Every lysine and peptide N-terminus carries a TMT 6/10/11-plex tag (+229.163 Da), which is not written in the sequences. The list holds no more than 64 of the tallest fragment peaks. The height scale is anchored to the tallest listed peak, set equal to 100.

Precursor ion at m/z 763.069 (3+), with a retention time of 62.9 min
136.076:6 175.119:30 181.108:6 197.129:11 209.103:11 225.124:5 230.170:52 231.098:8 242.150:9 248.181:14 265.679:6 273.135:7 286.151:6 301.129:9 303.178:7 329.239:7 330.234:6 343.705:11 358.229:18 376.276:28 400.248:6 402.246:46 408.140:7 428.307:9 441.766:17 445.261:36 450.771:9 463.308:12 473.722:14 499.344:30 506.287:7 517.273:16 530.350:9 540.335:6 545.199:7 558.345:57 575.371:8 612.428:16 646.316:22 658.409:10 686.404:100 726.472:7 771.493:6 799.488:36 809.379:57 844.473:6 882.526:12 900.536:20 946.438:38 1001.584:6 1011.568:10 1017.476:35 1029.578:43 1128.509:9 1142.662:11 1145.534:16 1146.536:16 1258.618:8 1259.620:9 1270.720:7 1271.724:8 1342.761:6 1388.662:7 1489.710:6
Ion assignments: 686.40 = b4; 558.35 = b3; 809.38 = y6; 230.17 = cleaved tag; 402.25 = y3; 1029.58 = b7; 946.44 = y7; 799.49 = b5; 445.26 = b2; 1017.48 = y8; 175.12 = y1; 646.32 = y5; 900.54 = b6; 358.23 = b1; 1146.54 = y9 iso1; 517.27 = y4; 1145.53 = y9; 473.72 = y7²⁺; 882.53 = b6-H2O; 209.10 = internal AH; 1142.66 = b8; 658.41 = a4; 1011.57 = b7-H2O; 1128.51 = y9-NH3; 1259.62 = y10 iso1; 530.35 = a3; 301.13 = internal HY; 242.15 = internal LQ; 1271.72 = b9 iso1; 231.10 = internal TE; 1258.62 = y10; 1270.72 = b9; 545.20 = internal HYED; 408.14 = internal YED; 303.18 = y2; 273.14 = internal HY-CO; 286.15 = y2-NH3; 1001.58 = a7; 540.34 = b3-H2O; 330.23 = a1; 181.11 = internal AH-CO; 136.08 = imm(Y); 771.49 = a5
Possible peptides:
  QSLQLTELQAHYEDVQR | 0.99
PTMs: only the fixed ones
Formula: C96[13C]4H160N27[15N]O33
Calculated monoisotopic mass: 2286.1807 Da
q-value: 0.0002
Taxon: Drosophila melanogaster
Observed mass: 2286.185 Da

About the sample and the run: Taxon: Drosophila melanogaster. Conditions of this sample: run type: fraction series; strain: w1118; material: thorax (skeletal muscle), male; mixed conditions: age 1 week and 8 weeks; fraction: 14. Proteins were cut into peptides with trypsin. Recorded with HCD fragmentation (instrument: Orbitrap Fusion).